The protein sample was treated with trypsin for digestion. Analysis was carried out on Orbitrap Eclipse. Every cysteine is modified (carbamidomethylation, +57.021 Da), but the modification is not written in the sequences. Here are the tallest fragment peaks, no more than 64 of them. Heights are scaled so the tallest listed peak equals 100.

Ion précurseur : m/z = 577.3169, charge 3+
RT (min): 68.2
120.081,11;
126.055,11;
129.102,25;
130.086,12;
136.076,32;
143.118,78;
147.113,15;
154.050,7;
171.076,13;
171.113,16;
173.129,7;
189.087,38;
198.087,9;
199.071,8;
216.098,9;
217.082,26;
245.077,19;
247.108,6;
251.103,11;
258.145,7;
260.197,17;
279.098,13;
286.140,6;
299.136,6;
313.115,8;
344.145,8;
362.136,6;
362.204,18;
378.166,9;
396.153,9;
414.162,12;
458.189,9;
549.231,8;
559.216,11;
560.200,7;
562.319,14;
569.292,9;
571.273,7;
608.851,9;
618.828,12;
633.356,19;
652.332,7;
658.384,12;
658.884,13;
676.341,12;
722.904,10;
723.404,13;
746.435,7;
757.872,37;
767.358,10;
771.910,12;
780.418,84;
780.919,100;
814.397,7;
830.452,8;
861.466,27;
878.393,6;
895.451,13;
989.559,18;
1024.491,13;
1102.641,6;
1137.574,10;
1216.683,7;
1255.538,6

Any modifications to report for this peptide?
No modification to report.

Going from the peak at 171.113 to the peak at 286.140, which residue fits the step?
The spacing of 115.027 matches aspartate (D), whose residue mass is 115.027.

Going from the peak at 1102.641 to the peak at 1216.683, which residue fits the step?
Difference 114.042, in line with asparagine (N) (residue mass 114.043).

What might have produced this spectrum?
AVDEVNLKDIASISQK
Conf.: 0.99
Next best: none found

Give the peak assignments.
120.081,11 [?];
126.055,11 [?];
129.102,25 [y1-H2O];
130.086,12 [y1-NH3];
136.076,32 [?];
143.118,78 [a2];
147.113,15 [y1];
154.050,7 [?];
171.076,13 [?];
171.113,16 [b2];
173.129,7 [?];
189.087,38 [?];
198.087,9 [?];
199.071,8 [?];
216.098,9 [?];
217.082,26 [?];
245.077,19 [?];
247.108,6 [?];
251.103,11 [?];
258.145,7 [a3];
260.197,17 [?];
279.098,13 [?];
286.140,6 [b3];
299.136,6 [?];
313.115,8 [?];
344.145,8 [internal VDE];
362.136,6 [?];
362.204,18 [y3];
378.166,9 [?];
396.153,9 [?];
414.162,12 [?];
458.189,9 [internal DEVN];
549.231,8 [?];
559.216,11 [?];
560.200,7 [?];
562.319,14 [y5];
569.292,9 [?];
571.273,7 [?];
608.851,9 [y11^2];
618.828,12 [?];
633.356,19 [y6];
652.332,7 [?];
658.384,12 [y12^2];
658.884,13 [y12^2 M+1];
676.341,12 [?];
722.904,10 [y13^2];
723.404,13 [y13^2 M+1];
746.435,7 [y7];
757.872,37 [?];
767.358,10 [?];
771.910,12 [y14-NH3^2];
780.418,84 [y14^2];
780.919,100 [y14^2 M+1];
814.397,7 [?];
830.452,8 [?];
861.466,27 [y8];
878.393,6 [?];
895.451,13 [?];
989.559,18 [y9];
1024.491,13 [?];
1102.641,6 [y10];
1137.574,10 [?];
1216.683,7 [y11];
1255.538,6 [?]
Probably co-isolated: SEYDVLEKDYNDLK, 3+, precursor 577.61. Ions: b2 217.082, y2 260.197, y5 652.332, y6 767.358, y7 895.451, y8 1024.491, y9 1137.574